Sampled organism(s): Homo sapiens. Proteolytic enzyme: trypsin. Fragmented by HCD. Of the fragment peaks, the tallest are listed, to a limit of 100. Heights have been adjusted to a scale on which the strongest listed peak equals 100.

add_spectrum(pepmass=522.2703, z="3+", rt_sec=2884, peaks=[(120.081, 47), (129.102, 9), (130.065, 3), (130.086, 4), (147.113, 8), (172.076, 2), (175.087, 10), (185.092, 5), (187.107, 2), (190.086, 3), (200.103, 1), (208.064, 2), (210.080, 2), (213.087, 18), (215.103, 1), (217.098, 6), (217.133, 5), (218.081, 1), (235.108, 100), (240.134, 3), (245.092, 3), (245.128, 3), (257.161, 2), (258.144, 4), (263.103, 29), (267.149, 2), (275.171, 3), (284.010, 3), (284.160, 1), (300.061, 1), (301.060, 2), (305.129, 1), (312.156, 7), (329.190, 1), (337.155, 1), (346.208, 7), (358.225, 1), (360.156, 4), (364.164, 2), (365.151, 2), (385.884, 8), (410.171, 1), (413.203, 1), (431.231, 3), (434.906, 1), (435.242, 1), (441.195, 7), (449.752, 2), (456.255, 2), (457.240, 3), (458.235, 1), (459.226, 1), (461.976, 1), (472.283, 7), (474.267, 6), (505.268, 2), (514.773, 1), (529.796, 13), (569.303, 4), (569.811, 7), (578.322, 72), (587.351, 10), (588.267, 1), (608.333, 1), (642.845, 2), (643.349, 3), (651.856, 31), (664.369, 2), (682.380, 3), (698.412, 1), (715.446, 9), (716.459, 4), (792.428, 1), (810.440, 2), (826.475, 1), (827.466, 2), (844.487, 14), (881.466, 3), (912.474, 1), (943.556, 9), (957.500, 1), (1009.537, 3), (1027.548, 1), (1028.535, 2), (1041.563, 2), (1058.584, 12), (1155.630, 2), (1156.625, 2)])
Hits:
1. DFFPDVEKLQAQK | 99%
Mods: none; Molecular formula: C72H109N17O22; Bond coverage: 11 of 12; Organism: Homo sapiens; Order taken from the database: D1-F2
Fragment ions:
ion	m/z
y_1	147.113
y_2	275.171
y_3	346.208
y_4	474.267
y_5	587.351
y_6	715.446
y_6++	358.225
y_7	844.487
y_8	943.556
y_8++	472.283
y_9	1058.584
y_9++	529.796
y_10	1155.630
y_10++	578.322
y_10+++	385.884
y_11++	651.856
y_11+++	434.906
b_2	263.103
b_3	410.171
y_1-H2O	129.102
y_1-NH3	130.086
y_2-H2O	257.161
y_2-NH3	258.144
y_4-H2O	456.255
y_4-NH3	457.240
y_6-NH3	698.412
y_7-H2O	826.475
y_7-NH3	827.466
y_9-NH3	1041.563
y_10-NH3++	569.811
y_11-H2O++	642.845
y_11-NH3++	643.349
b_2-H2O	245.092
a_2	235.108
int PD-CO	185.092
int DV-CO	187.107
int QA	200.103
int PD	213.087
int DV	215.103
int FP-CO	217.133
int FP	245.128
int PDV	312.156
int FPD	360.156
int PDVE	441.195
int FPDV	459.226
int PDVEKL	682.380
imm. F	120.081
y_11+++ M+1	435.242
y_10 M+1	1156.625